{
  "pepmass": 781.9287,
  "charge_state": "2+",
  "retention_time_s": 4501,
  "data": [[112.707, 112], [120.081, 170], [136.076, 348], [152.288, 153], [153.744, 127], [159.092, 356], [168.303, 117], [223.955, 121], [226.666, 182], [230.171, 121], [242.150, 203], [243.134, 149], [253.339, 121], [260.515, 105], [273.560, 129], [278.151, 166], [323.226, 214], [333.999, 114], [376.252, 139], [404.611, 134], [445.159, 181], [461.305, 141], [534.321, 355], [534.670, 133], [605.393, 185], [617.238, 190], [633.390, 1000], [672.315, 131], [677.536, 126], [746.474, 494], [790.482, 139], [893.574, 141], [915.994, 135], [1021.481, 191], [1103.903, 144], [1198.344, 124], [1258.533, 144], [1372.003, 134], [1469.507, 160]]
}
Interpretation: [+304.2071]-ASAVLPPTC[+45.9877]IQL (confidence 75%)
Peak assignments: 242.15 = y2-H2O; 243.13 = y2-NH3; 376.25 = b1; 445.16 = internal PPTC[+45.9877]; 534.32 = b3; 605.39 = a4; 633.39 = b4; 746.47 = b5

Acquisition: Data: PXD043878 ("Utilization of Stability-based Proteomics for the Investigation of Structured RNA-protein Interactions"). The specimen is from Homo sapiens. The sample: strain: LNCaP; material: nuclear lysate. Protease: trypsin. For these measurements the instrument was Orbitrap Exploris 480 and fragmentation was done by HCD.